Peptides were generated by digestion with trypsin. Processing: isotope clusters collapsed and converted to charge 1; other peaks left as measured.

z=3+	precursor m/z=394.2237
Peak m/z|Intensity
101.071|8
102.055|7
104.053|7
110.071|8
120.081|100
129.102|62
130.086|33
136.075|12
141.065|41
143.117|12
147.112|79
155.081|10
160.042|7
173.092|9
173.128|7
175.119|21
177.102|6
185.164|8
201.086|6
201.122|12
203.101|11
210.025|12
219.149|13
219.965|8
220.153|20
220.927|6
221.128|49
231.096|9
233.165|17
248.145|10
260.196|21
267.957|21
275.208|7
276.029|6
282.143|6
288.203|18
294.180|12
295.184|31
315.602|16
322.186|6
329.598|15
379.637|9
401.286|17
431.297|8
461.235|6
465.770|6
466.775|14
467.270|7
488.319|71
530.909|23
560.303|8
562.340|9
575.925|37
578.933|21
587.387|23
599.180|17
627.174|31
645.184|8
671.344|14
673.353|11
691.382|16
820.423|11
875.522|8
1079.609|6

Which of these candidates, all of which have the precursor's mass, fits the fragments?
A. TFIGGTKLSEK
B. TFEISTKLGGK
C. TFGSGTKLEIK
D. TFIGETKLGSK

C (TFGSGTKLEIK). For the b and y ions, the match counts are 3 for A, 3 for B, 6 for C and 3 for D.

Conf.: 0.95
Fragment annotation: 102.06 = imm. E, 120.08 = imm. F, 129.10 = y1-H2O, 130.09 = y1-NH3, 147.11 = y1, 221.13 = a2, 260.20 = y2, 461.24 = b9++, 466.78 = y9++, 875.52 = y8, 1079.61 = y10